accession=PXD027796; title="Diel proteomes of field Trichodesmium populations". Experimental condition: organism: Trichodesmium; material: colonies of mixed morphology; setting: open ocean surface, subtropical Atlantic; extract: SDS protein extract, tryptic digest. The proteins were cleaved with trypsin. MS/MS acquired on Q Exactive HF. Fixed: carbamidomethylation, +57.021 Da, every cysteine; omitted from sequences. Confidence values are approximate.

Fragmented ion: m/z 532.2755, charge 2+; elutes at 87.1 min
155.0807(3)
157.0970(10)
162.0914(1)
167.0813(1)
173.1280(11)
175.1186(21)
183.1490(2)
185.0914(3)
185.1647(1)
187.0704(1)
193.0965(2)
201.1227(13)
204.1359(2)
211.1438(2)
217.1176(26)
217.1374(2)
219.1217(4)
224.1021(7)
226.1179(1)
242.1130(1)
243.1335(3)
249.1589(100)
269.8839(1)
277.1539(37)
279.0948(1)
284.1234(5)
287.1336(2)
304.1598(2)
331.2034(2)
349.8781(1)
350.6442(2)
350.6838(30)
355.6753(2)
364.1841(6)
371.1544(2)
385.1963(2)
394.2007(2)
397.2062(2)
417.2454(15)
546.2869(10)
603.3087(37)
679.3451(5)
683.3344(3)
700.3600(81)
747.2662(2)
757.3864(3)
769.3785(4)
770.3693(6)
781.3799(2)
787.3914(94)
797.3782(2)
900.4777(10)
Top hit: YLSPGELER
ID confidence: 99%
Not ruled out: none in contention
Mods: none
Theoretical neutral mass: 1062.5346 Da
Precursor mass error: +1.8 ppm
Matched intensity: 89%
Measured neutral mass: 1062.536 Da
Residues whose order the peaks leave open: none
Peak identities: internal PG (155.0807), internal SP-CO (157.0970), internal SP-H2O (167.0813), internal LS-CO (173.1280), y1 (175.1186), internal SP (185.0914), internal GE (187.0704), internal LS (201.1227), internal SPG-H2O (224.1021), internal SPG (242.1130), internal EL (243.1335), a2 (249.1589), b2 (277.1539), internal PGE (284.1234), y2-NH3 (287.1336), y2 (304.1598), y6 2+ (350.6838), b3 (364.1841), internal SPGE (371.1544), y7-H2O 2+ (385.1963), y7 2+ (394.2007), internal PGEL (397.2062), y3 (417.2454), y4 (546.2869), y5 (603.3087), y6-NH3 (683.3344), y6 (700.3600), y7-H2O (769.3785), y7-NH3 (770.3693), y7 (787.3914), y8 (900.4777)